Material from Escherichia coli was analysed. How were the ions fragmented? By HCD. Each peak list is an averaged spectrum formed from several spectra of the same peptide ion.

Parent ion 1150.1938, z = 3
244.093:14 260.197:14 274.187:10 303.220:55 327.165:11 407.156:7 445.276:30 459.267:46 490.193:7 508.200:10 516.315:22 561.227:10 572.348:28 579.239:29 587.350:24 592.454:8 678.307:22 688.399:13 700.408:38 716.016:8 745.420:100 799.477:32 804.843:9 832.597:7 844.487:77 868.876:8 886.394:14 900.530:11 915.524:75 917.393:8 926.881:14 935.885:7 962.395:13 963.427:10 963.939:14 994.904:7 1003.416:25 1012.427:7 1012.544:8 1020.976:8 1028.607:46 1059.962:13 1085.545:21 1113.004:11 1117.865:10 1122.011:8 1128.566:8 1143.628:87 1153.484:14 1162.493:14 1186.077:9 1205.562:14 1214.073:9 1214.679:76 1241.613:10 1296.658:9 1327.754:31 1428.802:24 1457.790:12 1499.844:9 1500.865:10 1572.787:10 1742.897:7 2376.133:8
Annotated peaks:
| m/z | ion |
|---|---|
| 260.20 | y2 |
| 445.28 | y4 |
| 516.32 | y5 |
| 587.35 | y6 |
| 688.40 | y7 |
| 745.42 | y8 |
| 844.49 | y9 |
| 915.52 | y10 |
| 1028.61 | y11 |
| 1143.63 | y12 |
| 1214.68 | y13 |
| 1327.75 | y14 |
| 1428.80 | y15 |
| 1499.84 | y16 |
| 244.09 | b3 |
| 407.16 | b4 |
| 508.20 | b5 |
| 579.24 | b6 |
| 678.31 | b7 |
| 1128.57 | y23-H3PO4++ |
| 490.19 | b5-H2O |
| 561.23 | b6-H2O |
| 1012.43 | b19-H3PO4++ |
| 1500.87 | y16 isotope |
Hits: {"DAGYTAVISH[+79.9663]RS[+79.9663]GETEDATIADLAVGTAAGQIK": "35%", "DAGYTAVIS[+79.9663]H[+79.9663]RSGETEDATIADLAVGTAAGQIK": "35%", "DAGYTAVISH[+79.9663]RSGET[+79.9663]EDATIADLAVGTAAGQIK": "25%"}
From protein: Enolase (eno, P0A6P9)
Organism: Escherichia coli